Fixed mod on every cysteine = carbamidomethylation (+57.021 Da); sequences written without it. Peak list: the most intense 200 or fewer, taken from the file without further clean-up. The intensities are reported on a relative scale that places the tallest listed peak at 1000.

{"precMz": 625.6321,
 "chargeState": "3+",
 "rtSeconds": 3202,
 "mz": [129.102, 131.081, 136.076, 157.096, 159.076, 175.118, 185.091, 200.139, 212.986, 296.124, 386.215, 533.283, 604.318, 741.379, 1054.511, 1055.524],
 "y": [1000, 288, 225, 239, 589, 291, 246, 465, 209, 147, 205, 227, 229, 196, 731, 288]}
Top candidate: SASPSEYVGANAHAFGPGR 90%
Modifications: none
Error: +2.0 ppm
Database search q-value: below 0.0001
Annotation: 175.118 is y1 | 386.215 is y4 | 533.283 is y5 | 604.318 is y6 | 741.379 is y7 | 1054.511 is y11 | 159.076 is b2 | 131.081 is a2 | 129.102 is internal VG-CO | 157.096 is internal VG | 185.091 is internal SP | 136.076 is immonium Y

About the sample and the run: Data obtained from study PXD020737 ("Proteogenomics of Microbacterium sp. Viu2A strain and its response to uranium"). Species sampled: Microbacterium sp. Conditions of this sample: strain: Viu2A. Proteolytic enzyme: trypsin. Instrument for these spectra: Q Exactive HF.